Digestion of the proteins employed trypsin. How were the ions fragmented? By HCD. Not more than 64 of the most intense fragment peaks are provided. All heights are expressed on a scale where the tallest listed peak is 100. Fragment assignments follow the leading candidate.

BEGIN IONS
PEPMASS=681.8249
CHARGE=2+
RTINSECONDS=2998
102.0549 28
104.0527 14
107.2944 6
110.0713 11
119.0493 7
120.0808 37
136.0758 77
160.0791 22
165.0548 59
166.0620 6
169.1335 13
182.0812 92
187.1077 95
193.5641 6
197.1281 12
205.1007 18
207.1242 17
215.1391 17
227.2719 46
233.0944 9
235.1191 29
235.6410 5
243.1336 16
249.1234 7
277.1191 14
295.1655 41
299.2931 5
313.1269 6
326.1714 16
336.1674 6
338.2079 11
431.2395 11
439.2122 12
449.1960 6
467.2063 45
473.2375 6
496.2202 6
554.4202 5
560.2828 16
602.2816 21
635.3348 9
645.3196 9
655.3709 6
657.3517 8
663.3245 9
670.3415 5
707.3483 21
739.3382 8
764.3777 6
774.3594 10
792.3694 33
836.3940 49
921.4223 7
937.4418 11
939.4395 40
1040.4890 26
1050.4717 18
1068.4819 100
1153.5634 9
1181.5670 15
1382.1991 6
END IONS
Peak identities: b9 (1068.48), y1 (182.08), Imm-Y (136.08), b4 (467.21), y2 (295.17), b8 (939.44), Imm-F (120.08), b7 (792.37), internal-PH (235.12), Imm-E (102.05), a9 (1040.49), internal-PVEFE (602.28), internal-PHPVEF (707.35), a2 (205.10), b9-H2O (1050.47), internal-EL-CO (215.14), internal-PH-CO (207.12), internal-EL (243.13), internal-PVE (326.17), internal-PHPVE (560.28), b10 (1181.57), Imm-M (104.05), internal-EF (277.12), internal-PV-CO (169.13), a4 (439.21), internal-PV (197.13), internal-PHPV (431.24), Imm-H (110.07), b7-H2O (774.36), a6 (635.33), b6-H2O (645.32), b2 (233.09), b6 (663.32), a10 (1153.56), internal-EF-CO (249.12), b8-H2O (921.42), a7 (764.38), b4-H2O (449.20), internal-PVEF (473.24), internal-TPH (336.17)
Interpretation: MTPHPVEFELY [near certain]
Precursor mass error: +2.0 ppm; Bond coverage: 7 of 10; Observed mass: 1361.635 Da; Peptide ends: one end was not made by the enzyme